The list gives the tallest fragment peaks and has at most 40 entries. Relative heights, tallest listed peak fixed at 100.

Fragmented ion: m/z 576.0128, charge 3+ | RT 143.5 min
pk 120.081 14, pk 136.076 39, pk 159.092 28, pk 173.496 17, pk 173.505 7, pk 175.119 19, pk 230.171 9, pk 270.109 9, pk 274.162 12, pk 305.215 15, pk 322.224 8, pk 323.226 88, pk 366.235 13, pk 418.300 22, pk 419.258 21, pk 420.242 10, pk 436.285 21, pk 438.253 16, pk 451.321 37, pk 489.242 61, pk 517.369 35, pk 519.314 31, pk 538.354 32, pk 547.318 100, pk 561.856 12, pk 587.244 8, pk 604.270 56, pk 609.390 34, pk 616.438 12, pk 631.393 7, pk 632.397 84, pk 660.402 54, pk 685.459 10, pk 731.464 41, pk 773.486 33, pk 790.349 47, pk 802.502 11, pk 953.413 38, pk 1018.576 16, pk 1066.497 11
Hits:
  [TMTpro]-DVLVATDVASK[TMTpro] [secure, 99%]
Modifications: a TMTpro tag on the N-terminus and a TMTpro tag on K11
Formula: C64[13C]14H134N14[15N]4O24
Precursor error: -0.2 ppm
Share of listed intensity explained: 27%
Backbone bonds with an ion: 9 of 10
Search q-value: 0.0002
Source protein: Probable ATP-dependent RNA helicase DDX41 (Ddx41, Q91VN6)
Position in protein: 484-494
Protein's organism: Mus musculus
Observed mass: 1725.017 Da
Identified fragments: {"cleaved tag": 305.22, "b1": 420.24, "y1": 451.32, "b2": 519.31, "y2": 538.35, "y3": 609.39, "b3": 632.40, "b4": 731.46, "b5": 802.50, "b7": 1018.58}

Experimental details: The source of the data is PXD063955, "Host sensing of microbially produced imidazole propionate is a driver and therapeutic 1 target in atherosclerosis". organism=Mus musculus. The protease here was trypsin. Tandem mass spectra were obtained on Orbitrap Fusion by means of HCD fragmentation.